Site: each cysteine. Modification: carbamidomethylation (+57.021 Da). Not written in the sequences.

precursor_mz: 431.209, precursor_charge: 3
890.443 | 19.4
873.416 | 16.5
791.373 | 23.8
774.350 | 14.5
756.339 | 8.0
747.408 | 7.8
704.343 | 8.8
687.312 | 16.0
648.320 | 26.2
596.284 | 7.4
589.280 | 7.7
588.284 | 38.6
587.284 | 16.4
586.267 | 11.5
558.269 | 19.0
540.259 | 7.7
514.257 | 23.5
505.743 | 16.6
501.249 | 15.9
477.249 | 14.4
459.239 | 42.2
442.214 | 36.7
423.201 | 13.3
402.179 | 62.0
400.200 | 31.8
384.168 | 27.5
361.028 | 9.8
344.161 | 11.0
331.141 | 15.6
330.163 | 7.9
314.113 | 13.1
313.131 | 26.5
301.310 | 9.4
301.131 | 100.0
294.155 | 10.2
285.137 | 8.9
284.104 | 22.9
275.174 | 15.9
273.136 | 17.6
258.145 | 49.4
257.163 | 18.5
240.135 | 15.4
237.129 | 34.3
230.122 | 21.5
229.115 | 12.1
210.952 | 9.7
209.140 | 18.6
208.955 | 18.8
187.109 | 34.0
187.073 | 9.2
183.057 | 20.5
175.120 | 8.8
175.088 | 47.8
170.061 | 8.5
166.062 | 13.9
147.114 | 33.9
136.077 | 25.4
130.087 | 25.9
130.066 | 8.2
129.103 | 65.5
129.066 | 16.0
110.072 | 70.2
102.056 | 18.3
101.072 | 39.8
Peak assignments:
147.114: y1
275.174: y2
477.249: y3
791.373: y6
890.443: y7
514.257: y8^2
402.179: b3
501.249: b4
558.269: b5
687.312: b6
344.161: b6^2
129.103: y1-H2O
130.087: y1-NH3
257.163: y2-H2O
258.145: y2-NH3
459.239: y3-H2O
588.284: y4-NH3
774.350: y6-NH3
873.416: y7-NH3
505.743: y8-NH3^2
384.168: b3-H2O
540.259: b5-H2O
400.200: internal-YHV
423.201: internal-HVGE
101.072: Imm-Q
102.056: Imm-E
110.072: Imm-H
136.077: Imm-Y
Proposed peptide: TYHVGEQW[Oxidation]QK - 90%
Modifications: oxidation on W8
Theoretical neutral mass: 1290.5993 Da
Intensity explained: 54%
Cleavages seen: 8 of 9
Source protein: Fibronectin (FN1, P02751)
Location: 2392-2401
Residues whose order the peaks leave open: T1-Y2

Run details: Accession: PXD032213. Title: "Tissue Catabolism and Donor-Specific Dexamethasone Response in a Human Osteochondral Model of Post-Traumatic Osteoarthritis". Species sampled: Homo sapiens. Recorded for this sample: material: explant culture medium; clinical group: normal (Collins grade 0-1); treatment: no treatment; time: pooled medium days 3-21; medium: low-glucose phenol red-free DMEM. The proteins underwent trypsin digestion. Fragmentation by HCD; spectra measured on Q Exactive HF-X.